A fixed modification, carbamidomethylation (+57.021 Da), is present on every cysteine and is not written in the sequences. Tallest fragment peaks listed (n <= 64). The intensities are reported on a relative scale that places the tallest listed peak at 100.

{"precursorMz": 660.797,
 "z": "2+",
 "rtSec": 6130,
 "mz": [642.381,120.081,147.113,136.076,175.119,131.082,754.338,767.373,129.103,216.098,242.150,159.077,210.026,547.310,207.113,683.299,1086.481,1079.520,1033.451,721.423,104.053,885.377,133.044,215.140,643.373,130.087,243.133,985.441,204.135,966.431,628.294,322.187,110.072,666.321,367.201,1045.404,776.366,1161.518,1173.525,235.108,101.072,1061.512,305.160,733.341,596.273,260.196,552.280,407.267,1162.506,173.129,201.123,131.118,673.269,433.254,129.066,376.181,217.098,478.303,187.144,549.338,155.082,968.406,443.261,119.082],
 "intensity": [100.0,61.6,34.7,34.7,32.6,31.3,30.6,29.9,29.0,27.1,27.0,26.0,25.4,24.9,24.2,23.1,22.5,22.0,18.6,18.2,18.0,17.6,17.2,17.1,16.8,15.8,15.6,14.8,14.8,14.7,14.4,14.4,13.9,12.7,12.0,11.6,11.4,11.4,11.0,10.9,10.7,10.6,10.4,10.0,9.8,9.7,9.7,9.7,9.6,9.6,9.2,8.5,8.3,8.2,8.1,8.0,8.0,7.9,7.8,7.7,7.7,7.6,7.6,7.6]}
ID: FSTW[Dioxidation]TNTEFR
Conf.: 0.90
Theoretical neutral mass: 1319.5782 Da; Matched intensity: 24%; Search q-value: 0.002; Species: Homo sapiens
Marked peaks: immonium F = 120.081 | y1 = 175.119 | a2 = 207.113 | b2-H2O = 217.098 | b2 = 235.108 | y2-NH3 = 305.160 | y2 = 322.187 | y4 = 552.280 | y5 = 666.321 | y6 = 767.373 | y7-NH3 = 968.406 | y7 = 985.441 | y8 = 1086.481 | y9 = 1173.525

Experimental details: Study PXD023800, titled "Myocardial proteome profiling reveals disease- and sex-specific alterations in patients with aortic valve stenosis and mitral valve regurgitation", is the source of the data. The sample material stems from Homo sapiens. Proteolysis was carried out with trypsin. Fragmentation type: HCD.